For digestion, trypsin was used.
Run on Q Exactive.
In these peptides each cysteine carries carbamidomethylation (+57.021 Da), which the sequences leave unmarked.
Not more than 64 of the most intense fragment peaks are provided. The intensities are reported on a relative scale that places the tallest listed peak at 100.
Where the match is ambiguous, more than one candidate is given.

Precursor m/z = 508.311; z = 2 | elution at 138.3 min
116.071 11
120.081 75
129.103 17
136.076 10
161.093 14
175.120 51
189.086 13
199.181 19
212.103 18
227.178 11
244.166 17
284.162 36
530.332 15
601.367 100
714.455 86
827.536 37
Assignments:
a2: 161.093
y1: 175.120
b2: 189.086
int. II-CO: 199.181
int. II: 227.178
b3-H2O: 284.162
y4: 530.332
y5: 601.367
y6: 714.455
y7: 827.536
Sequence: STIIALLER
Est. probability: 99%
Formula: C45H82N12O14; Explained intensity: 72%; Backbone bonds with an ion: 5 of 8; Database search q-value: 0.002; Neutral mass: 1014.607 Da